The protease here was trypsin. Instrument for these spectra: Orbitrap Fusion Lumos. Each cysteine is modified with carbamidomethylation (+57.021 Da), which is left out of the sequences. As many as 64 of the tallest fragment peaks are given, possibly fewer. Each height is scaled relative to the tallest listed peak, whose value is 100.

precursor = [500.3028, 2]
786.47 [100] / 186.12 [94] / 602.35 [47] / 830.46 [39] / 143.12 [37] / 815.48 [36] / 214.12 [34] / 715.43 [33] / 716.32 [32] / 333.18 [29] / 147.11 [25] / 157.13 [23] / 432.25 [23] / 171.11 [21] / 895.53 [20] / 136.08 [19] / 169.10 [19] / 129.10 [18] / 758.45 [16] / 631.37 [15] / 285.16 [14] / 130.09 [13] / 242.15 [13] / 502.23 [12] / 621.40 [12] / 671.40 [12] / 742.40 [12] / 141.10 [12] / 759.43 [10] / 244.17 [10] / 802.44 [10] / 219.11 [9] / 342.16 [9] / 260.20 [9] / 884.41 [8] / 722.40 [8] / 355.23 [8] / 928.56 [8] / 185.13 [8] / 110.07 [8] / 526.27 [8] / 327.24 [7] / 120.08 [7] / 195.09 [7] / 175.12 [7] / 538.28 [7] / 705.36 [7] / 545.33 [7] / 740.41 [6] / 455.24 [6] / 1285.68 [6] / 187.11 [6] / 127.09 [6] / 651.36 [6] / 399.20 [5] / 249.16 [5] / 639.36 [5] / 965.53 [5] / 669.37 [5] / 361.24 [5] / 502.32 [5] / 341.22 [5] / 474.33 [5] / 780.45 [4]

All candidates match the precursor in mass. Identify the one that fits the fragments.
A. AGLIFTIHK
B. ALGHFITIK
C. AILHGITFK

ALGHFITIK, option B.

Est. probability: 99%
Ions assigned: 147.11: y1+, 260.20: y2+, 361.24: y3+, 474.33: y4+, 621.40: y5+, 758.45: y6+, 815.48: y7+, 928.56: y8+, 185.13: b2+, 242.15: b3+, 526.27: b5+, 639.36: b6+, 740.41: b7+, 129.10: y1-H2O+, 130.09: y1-NH3+, 722.40: b7-H2O+, 157.13: a2+, 342.16: internal GHF, 455.24: internal LGHF, 110.07: H immonium, 120.08: F immonium